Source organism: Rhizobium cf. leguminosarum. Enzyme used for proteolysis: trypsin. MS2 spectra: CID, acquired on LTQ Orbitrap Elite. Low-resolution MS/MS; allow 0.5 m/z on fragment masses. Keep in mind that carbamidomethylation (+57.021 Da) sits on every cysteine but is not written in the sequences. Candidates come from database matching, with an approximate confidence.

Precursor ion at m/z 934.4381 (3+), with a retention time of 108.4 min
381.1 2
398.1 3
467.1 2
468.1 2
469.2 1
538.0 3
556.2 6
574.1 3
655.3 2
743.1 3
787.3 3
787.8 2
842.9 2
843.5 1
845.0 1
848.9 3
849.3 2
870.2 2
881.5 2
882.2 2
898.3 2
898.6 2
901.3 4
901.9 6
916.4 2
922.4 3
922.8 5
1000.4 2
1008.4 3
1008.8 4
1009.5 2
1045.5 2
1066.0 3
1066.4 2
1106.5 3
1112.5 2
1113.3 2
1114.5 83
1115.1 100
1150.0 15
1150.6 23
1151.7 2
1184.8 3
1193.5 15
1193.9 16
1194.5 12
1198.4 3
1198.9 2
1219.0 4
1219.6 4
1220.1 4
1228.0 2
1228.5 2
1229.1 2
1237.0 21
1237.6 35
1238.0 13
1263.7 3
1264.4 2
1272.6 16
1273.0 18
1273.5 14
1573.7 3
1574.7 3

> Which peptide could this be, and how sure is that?
1) TGVASSAPDDVLDGDLNEFMEAALAHR | 99%

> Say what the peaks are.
{"556.2": "b7-H2O", "574.1": "b7", "787.3": "y14(2+)", "848.9": "y24(3+)", "1000.4": "b11", "1008.4": "y18(2+)", "1045.5": "y9", "1066.0": "y19(2+)", "1114.5": "y20(2+)", "1150.0": "y21(2+)", "1193.9": "y22(2+)", "1237.6": "y23(2+)", "1263.7": "y24-H2O(2+)", "1273.0": "y24(2+)", "1573.7": "y14", "1574.7": "y14+i"}

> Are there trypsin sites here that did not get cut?
It has none.